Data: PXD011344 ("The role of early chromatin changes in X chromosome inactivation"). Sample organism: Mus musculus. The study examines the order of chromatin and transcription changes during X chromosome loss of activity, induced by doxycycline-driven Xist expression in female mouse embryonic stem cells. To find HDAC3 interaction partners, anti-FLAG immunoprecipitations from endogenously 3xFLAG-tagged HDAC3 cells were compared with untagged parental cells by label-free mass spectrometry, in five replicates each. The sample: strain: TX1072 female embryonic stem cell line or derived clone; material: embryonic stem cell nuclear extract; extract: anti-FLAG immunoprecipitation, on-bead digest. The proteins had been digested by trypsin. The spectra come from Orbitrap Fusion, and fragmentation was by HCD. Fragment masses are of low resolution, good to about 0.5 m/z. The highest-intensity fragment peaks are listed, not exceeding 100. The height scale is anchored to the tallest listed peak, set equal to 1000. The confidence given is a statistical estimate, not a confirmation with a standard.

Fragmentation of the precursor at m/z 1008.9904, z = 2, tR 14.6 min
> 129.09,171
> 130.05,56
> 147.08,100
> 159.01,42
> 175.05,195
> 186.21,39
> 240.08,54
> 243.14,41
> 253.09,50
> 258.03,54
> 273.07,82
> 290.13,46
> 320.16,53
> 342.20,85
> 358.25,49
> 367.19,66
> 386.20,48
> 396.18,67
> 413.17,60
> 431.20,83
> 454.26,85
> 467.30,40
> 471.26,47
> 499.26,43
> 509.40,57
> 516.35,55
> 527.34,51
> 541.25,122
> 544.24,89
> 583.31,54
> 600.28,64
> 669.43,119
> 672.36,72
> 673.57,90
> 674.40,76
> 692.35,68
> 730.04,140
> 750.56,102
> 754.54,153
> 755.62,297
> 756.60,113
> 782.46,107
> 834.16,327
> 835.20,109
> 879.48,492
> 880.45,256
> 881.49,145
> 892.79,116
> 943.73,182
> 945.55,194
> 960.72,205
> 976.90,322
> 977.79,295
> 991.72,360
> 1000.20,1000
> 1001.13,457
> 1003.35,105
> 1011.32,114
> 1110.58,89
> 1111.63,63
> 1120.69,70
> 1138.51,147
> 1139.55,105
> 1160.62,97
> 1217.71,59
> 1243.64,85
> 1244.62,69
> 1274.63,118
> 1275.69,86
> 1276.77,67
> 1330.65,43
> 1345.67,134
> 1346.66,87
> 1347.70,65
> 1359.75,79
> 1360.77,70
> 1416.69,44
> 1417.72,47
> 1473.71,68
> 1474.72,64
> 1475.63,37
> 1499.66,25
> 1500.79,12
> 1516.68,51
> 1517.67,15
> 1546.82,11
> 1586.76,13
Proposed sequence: SASGQLGAANSGHPLQSSGYK, probability 99%
Calculated mass: 2015.9661 Da; Intensity explained: 43%; Bonds covered: 14 of 20; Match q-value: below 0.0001; From protein: Zinc finger protein 185 (Zfp185, G5E8W8); Position in protein: 114-134; Taxon: Mus musculus; Observed mass: 2015.966 Da; Stretches of unproven order: S1-A2, S3-Q5, S11-H13, G19-Y20
Annotation:
129.09  y1-H2O
147.08  y1
159.01  b2
367.19  y3
413.17  b5-H2O
431.20  b5
454.26  y4
516.35  a6
527.34  b6-NH3
541.25  y5
544.24  b6
583.31  b7-H2O
669.43  y6
672.36  b8
673.57  y13(2+)
782.46  y7
879.48  y8
880.45  y8 M+1
1000.20  p-H2O(2+)
1110.58  a13
1138.51  b13
1139.55  b13 M+1
1160.62  y11
1217.71  b14-H2O
1274.63  y12
1275.69  y12 M+1
1330.65  b15-H2O
1345.67  y13
1346.66  y13 M+1
1416.69  y14
1417.72  y14 M+1
1473.71  y15
1474.72  y15 M+1
1546.82  b17-NH3
1586.76  y16